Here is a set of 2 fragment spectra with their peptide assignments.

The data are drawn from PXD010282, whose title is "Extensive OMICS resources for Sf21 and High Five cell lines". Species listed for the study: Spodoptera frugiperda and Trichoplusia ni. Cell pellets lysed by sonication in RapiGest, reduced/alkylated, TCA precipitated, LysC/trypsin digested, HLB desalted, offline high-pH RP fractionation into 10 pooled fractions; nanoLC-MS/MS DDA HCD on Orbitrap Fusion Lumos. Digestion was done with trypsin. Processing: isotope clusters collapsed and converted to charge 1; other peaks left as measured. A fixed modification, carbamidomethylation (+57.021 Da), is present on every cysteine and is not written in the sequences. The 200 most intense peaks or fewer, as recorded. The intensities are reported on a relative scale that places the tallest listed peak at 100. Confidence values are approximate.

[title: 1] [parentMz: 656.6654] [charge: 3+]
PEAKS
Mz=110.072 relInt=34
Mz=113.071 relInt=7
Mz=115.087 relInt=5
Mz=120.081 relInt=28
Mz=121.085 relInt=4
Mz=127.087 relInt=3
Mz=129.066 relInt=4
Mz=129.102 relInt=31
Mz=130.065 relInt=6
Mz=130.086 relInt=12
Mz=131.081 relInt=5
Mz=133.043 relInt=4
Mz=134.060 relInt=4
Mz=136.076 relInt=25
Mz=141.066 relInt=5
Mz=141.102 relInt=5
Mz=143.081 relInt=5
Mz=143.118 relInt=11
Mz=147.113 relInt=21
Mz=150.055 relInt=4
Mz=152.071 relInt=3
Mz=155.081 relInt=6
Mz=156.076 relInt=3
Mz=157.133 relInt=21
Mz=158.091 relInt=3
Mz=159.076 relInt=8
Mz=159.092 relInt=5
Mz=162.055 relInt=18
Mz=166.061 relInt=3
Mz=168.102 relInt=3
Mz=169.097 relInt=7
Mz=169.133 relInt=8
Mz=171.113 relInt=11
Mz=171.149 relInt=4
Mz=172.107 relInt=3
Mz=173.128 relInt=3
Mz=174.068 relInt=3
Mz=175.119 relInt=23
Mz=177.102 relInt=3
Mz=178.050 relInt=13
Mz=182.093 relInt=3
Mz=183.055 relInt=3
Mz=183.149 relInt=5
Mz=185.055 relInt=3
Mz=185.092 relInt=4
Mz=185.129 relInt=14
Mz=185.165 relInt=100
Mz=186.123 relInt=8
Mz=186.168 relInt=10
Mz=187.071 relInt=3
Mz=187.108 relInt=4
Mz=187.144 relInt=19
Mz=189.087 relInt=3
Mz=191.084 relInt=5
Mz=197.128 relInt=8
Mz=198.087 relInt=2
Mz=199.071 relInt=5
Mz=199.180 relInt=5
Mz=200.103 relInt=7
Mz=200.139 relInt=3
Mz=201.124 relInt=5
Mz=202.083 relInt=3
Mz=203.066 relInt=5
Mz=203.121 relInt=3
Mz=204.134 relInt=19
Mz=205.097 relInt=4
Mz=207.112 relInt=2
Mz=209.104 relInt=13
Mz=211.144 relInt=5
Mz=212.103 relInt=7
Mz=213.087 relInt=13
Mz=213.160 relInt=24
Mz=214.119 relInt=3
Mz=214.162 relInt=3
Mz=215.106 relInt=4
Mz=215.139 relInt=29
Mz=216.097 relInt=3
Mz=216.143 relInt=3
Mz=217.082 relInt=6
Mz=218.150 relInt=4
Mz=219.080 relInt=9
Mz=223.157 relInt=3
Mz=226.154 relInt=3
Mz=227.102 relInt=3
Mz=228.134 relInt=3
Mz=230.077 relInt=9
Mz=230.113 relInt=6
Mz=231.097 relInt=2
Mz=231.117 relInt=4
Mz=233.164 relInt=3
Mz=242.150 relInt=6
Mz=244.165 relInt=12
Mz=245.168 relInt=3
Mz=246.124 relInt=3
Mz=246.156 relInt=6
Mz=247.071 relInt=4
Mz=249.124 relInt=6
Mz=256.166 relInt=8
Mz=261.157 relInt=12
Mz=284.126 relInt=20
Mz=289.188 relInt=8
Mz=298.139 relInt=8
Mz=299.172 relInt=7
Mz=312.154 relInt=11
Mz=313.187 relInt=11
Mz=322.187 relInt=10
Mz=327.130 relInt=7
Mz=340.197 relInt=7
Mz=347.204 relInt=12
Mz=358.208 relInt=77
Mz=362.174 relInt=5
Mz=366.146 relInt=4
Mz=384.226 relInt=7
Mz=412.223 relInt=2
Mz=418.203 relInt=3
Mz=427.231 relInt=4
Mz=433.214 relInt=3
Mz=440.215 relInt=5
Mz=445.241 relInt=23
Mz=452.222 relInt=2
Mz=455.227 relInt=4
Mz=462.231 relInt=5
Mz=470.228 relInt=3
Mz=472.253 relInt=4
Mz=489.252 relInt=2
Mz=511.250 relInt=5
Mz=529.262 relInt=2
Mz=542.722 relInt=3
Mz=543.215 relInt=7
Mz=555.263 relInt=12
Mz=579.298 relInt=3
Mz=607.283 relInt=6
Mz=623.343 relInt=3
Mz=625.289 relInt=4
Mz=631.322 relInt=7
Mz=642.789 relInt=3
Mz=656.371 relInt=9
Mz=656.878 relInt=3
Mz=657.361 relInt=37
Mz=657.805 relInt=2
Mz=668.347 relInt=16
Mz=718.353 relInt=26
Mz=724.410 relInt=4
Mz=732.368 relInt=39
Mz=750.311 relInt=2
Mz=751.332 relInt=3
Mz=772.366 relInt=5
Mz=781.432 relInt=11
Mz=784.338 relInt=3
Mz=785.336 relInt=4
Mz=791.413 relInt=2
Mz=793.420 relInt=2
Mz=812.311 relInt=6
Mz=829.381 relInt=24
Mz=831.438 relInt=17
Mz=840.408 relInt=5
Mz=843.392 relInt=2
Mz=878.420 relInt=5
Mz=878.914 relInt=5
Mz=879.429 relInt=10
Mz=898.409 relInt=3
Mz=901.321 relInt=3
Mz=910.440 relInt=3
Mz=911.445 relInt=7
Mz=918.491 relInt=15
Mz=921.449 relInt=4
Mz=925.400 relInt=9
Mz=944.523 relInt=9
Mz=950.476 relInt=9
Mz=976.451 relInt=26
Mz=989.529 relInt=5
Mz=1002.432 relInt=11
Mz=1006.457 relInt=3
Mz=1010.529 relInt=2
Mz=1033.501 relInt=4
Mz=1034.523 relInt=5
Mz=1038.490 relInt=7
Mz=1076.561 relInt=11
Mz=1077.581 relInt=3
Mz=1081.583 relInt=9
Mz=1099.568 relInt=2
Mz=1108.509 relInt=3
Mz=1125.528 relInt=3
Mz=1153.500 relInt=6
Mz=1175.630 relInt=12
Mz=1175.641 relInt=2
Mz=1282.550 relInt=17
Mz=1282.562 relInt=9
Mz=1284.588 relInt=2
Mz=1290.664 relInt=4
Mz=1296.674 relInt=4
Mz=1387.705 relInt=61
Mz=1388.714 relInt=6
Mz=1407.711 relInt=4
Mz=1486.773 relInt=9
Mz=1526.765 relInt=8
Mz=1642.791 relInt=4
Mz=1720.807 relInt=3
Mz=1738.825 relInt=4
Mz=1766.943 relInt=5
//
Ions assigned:
  110.072 immonium H
  129.102 y1-H2O
  130.086 y1-NH3
  131.081 y3^2
  147.113 y1
  159.092 immonium W
  185.165 a2
  186.123 y2-H2O
  186.168 a2 iso1
  187.108 y2-NH3
  204.134 y2
  212.103 int(PGG)
  213.160 b2
  214.119 y5-H2O^2
  214.162 b2 iso1
  261.157 y3
  340.197 y4-H2O
  358.208 y4
  427.231 y5-H2O
  445.241 y5
  631.322 y6
  718.353 y7
  831.438 y8
  878.420 y16^2
  878.914 y16^2 iso1
  911.445 b17^2
  944.523 y9
  1006.457 b9-H2O
  1081.583 y10
  1296.674 y12
  1407.711 y13-H2O
  1526.765 y14
Assignment: LVNDTETNHLISWSPGGK, 0.99

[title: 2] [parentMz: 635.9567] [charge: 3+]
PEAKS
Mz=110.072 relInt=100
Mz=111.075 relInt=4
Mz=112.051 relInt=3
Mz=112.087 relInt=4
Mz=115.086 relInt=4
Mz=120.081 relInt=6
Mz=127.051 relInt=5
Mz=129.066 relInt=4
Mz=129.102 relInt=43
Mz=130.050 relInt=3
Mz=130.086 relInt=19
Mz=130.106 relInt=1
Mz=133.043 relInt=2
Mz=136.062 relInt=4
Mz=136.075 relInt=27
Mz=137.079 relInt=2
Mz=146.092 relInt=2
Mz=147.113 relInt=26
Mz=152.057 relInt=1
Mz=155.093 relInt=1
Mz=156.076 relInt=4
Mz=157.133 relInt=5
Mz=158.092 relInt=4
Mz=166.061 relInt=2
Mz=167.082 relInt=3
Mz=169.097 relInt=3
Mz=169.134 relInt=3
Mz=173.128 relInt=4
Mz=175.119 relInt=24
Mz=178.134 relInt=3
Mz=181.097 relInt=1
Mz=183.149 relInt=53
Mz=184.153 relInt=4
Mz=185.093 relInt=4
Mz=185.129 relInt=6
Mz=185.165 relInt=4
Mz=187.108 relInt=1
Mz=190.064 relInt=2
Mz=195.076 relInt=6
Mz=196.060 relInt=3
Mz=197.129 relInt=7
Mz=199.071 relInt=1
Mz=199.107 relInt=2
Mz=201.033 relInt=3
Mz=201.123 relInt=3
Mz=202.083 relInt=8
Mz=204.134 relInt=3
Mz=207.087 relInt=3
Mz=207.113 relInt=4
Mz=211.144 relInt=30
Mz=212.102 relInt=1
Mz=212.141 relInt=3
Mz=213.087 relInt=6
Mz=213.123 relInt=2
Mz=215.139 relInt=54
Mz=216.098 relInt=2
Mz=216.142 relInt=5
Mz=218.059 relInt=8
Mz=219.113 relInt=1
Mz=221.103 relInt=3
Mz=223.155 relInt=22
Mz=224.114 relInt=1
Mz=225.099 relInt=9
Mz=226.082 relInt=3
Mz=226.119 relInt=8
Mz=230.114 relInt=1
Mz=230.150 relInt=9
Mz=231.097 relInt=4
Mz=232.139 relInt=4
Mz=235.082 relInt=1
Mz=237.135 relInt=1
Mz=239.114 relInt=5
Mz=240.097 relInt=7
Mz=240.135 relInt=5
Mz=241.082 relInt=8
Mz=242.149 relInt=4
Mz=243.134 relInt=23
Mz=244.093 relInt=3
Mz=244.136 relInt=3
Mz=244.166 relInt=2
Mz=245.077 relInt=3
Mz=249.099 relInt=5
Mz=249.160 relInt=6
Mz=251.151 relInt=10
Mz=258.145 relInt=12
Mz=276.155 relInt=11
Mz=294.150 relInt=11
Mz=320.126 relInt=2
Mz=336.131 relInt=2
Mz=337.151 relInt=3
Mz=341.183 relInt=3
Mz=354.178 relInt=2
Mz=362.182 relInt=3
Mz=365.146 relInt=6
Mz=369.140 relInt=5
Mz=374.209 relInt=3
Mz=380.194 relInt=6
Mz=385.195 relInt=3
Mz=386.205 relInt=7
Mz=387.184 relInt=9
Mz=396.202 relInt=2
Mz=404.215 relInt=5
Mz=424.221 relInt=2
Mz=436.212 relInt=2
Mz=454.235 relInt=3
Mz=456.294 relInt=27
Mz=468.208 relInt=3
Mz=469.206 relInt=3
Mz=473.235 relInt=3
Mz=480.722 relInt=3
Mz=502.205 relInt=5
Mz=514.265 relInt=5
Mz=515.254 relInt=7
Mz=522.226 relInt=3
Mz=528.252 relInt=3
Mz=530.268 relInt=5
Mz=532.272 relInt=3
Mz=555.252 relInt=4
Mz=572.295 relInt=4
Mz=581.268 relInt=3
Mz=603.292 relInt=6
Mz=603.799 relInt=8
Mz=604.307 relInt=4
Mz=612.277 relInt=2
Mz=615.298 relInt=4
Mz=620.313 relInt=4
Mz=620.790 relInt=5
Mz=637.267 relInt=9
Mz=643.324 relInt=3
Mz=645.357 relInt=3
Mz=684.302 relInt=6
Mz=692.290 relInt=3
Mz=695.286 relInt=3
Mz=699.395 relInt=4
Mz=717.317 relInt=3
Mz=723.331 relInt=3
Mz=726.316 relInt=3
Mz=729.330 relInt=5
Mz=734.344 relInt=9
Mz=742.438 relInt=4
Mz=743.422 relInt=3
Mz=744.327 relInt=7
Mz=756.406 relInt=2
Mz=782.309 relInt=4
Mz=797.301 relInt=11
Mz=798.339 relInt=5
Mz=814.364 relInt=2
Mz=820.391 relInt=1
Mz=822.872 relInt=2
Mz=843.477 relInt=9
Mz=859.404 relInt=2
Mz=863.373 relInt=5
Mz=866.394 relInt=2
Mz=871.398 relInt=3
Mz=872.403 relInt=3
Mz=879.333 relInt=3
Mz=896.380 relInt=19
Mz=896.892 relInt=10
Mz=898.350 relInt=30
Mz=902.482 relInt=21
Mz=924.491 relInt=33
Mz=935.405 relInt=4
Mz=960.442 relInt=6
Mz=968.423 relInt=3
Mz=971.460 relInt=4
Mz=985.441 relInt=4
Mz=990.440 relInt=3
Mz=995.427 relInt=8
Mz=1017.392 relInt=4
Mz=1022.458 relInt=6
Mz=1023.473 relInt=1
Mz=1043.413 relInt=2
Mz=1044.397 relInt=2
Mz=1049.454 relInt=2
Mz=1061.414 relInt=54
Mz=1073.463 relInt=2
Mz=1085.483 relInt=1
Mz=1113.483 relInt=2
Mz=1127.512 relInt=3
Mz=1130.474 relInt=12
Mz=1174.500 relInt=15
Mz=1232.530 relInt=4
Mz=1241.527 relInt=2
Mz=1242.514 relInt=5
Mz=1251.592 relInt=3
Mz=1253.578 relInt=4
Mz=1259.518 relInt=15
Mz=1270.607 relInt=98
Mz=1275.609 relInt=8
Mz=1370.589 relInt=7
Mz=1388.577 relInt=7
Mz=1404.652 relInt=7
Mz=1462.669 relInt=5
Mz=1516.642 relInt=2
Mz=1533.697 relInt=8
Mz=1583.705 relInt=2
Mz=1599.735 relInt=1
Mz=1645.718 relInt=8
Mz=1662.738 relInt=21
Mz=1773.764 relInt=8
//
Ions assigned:
  110.072 immonium H
  111.075 immonium H iso1
  120.081 immonium F
  129.102 y1-H2O
  130.086 y1-NH3
  130.106 y1-H2O iso1
  136.075 immonium Y
  137.079 immonium Y iso1
  147.113 y1
  212.102 y3^2
  215.139 a2
  216.142 a2 iso1
  230.150 y2-CH4SO
  243.134 b2
  244.136 b2 iso1
  294.150 y2
  362.182 b3-H2O
  365.146 int(SNY)
  380.194 b3
  468.208 y7^2
  473.235 y4-CH4SO
  502.205 int(HSNY)
  555.252 y13^3
  581.268 b5
  684.302 y5
  726.316 b6-H2O
  734.344 y6-CH4SO
  744.327 b6
  798.339 y6
  896.892 y14^2
  935.405 y7
  971.460 b8
  1049.454 y8
  1462.669 y12-CH4SO
  1599.735 y13-CH4SO
  1645.718 y13-H2O
Assignment: LEHSNYINHNFNEM(ox)K, 0.99